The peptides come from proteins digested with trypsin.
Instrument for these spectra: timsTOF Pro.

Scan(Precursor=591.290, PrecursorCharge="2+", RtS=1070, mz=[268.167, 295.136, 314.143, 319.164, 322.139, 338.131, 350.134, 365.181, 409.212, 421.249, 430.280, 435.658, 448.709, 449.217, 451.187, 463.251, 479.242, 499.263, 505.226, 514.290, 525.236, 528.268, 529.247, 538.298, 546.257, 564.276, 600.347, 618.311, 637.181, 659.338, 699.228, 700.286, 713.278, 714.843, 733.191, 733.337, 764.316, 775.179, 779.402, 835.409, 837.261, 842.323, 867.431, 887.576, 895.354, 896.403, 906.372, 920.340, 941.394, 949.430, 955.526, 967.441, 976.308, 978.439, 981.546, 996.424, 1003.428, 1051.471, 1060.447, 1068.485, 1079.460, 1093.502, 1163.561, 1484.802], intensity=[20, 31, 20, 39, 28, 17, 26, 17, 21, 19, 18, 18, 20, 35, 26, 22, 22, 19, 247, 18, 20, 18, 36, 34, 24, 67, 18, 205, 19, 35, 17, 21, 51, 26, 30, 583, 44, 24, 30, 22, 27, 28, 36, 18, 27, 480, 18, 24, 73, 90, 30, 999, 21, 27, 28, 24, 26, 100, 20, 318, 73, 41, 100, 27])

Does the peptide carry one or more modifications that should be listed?
None to report.

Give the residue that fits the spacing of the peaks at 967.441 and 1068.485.
Difference 101.044, in line with threonine (T) (residue mass 101.048).

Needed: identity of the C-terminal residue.
Lysine, K.

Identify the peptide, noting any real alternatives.
LTAYDIGEDGK (confident, 99%)

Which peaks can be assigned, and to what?
268.17  b3-H2O+
319.16  y3+
350.13  AYD internal
448.71  y8++
451.19  TAYD internal
505.23  y5+
546.26  b5-H2O+
564.28  b5+
618.31  y6+
659.34  b6-H2O+
733.34  y7+
896.40  y8+
949.43  y9-H2O+
967.44  y9+
978.44  b9+
1051.47  y10-NH3+
1068.49  y10+

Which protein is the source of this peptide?
SMP-30/Gluconolactonase/LRE-like region domain-containing protein (AM587_10015156, A0A0W8BFX4), residues 469 to 479; it is shared, with other genes numbering 3.

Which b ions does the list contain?
b5 and b9.